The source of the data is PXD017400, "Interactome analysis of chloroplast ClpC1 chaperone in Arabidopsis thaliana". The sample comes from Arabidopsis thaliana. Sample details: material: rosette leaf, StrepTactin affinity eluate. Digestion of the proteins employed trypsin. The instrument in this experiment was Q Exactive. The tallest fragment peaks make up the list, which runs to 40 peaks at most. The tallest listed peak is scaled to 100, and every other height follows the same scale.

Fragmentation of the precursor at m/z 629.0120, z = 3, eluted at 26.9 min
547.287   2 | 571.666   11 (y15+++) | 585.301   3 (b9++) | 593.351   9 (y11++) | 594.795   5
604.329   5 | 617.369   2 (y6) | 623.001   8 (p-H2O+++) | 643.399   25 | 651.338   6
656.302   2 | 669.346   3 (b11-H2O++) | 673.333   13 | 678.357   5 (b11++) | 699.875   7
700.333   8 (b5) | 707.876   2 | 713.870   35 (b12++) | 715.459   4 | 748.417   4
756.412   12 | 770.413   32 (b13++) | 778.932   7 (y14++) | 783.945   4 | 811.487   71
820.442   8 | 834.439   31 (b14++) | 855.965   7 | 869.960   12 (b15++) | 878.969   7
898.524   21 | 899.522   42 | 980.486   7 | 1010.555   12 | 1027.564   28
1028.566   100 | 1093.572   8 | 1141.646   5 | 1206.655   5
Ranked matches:
  D(+57.02)REIELRAEVSAIQAK: very weak
  DREIE(+57.02)LRAEVSAIQAK: very weak
  DRE(+57.02)IELRAEVSAIQAK: very weak
  (+57.02)-DREIELRAEVSAIQAK: very weak
The peaks do not settle the modification site.